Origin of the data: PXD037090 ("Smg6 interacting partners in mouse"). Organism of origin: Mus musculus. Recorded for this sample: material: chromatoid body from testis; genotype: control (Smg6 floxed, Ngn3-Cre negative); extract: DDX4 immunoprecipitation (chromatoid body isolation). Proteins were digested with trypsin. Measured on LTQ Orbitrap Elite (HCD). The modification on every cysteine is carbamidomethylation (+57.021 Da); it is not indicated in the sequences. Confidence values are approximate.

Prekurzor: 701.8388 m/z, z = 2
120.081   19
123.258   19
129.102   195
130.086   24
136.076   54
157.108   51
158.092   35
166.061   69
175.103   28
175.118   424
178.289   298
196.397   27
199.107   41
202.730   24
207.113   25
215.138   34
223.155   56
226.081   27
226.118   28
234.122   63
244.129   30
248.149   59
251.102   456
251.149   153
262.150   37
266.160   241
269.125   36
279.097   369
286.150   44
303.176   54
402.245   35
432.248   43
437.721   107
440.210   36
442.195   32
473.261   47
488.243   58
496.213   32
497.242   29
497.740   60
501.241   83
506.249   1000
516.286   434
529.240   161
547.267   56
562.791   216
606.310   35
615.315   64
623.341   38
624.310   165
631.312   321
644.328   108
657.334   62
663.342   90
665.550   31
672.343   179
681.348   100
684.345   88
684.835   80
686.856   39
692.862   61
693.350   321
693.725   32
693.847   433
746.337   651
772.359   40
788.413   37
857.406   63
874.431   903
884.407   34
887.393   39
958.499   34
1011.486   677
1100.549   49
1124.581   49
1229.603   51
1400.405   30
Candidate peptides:
  DYIHKDDNVQR [99%]
PTMs: none
Error: -0.5 ppm
Intensity explained: 68%
Backbone bonds with an ion: 10 of 10
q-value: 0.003
Protein's organism: Mus musculus
Order not shown by the fragments: none
Fragment annotation:
m/z 136.08: Y immonium
m/z 157.11: y1-H2O
m/z 158.09: y1-NH3
m/z 175.12: y1
m/z 223.16: IH-CO internal
m/z 244.13: KD internal
m/z 251.10: a2
m/z 251.15: IH internal
m/z 266.16: HK internal
m/z 279.10: b2
m/z 286.15: y2-NH3
m/z 303.18: y2
m/z 402.25: y3
m/z 437.72: y7++
m/z 496.21: HKDD internal
m/z 497.24: y8-H2O++
m/z 497.74: y8-NH3++
m/z 501.24: a4
m/z 506.25: y8++
m/z 516.29: y4
m/z 529.24: b4
m/z 562.79: y9++
m/z 631.31: y5
m/z 644.33: y10++
m/z 657.33: b5
m/z 746.34: y6
m/z 772.36: b6
m/z 857.41: y7-NH3
m/z 874.43: y7
m/z 887.39: b7
m/z 1011.49: y8
m/z 1124.58: y9